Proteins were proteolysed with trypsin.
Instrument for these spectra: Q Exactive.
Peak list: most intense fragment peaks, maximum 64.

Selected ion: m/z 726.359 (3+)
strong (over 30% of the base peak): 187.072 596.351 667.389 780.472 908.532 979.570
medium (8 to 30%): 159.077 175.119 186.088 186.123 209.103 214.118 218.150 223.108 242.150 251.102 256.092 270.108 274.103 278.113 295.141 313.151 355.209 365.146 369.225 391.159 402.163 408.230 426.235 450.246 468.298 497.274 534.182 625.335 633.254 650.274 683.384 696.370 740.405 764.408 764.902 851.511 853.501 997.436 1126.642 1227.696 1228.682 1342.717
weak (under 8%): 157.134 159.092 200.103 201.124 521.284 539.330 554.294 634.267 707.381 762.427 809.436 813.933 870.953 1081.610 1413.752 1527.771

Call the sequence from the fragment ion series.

A precursor at m/z 726.359 with charge 3+ means a neutral mass of 2176.055 Da.

Reading from the C-terminal end, the y series starts at water plus a proton (19.018):
y2 218.150: +199.132 = tentatively A + K, order unknown
y3 355.209: +137.059 = H
y4 468.298: +113.089 = L/I
y5 539.330: +71.032 = A
y6 596.351: +57.021 = G
y7 667.389: +71.038 = A
y8 780.472: +113.083 = L/I
y9 851.511: +71.039 = A
y10 908.532: +57.021 = G
y11 979.570: +71.038 = A
y12 1126.642: +147.072 = F
y13 1227.696: +101.054 = T
y14 1342.717: +115.021 = D
y15 1413.752: +71.035 = A
Going from the last y ion to the whole peptide (MH+): 763.31 = a stretch that the mass alone does not identify

Starting from a proton (1.007), the b series reads from the N-terminus:
b 187.072: +186.065 = tentatively W, or A + D, or E + G, order unknown
b 274.103: +87.031 = S
b 650.274: +376.171 = a stretch that the mass alone does not identify

b 650.274 plus y 1413.752 differs from the neutral mass plus two protons by 114.04 = N

What the steps support is [186.065 Da]S[376.171 Da]NADTFAGALAGALH[199.132 Da]; they leave the rest open. Leu and Ile weigh the same, so both are written L.

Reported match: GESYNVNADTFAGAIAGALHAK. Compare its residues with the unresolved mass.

186.065 = GE (calculated 186.064)
376.171 = YNV (calculated 376.175)
199.132 = AK (calculated 199.132)
Peptide mass: 2176.055 Da (calculated).

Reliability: 0.99
Marked peaks:
159.077 → a(2)
186.088 → NA internal
186.123 → NV-CO internal
187.072 → b(2)
200.103 → AGA internal
201.124 → y(2)-NH3
209.103 → HA internal
214.118 → NV internal
218.150 → y(2)
223.108 → SY-CO internal
242.150 → GAI internal
251.102 → SY internal
256.092 → b(3)-H2O
274.103 → b(3)
278.113 → YN internal
355.209 → y(3)
365.146 → SYN internal
402.163 → NADT internal
468.298 → y(4)
534.182 → b(5)-NH3
539.330 → y(5)
596.351 → y(6)
633.254 → b(6)-NH3
650.274 → b(6)
667.389 → y(7)
707.381 → y(15)(2+)
764.408 → y(16)(2+)
780.472 → y(8)
813.933 → y(17)(2+)
851.511 → y(9)
870.953 → y(18)(2+)
908.532 → y(10)
979.570 → y(11)
1126.642 → y(12)
1227.696 → y(13)
1342.717 → y(14)
1413.752 → y(15)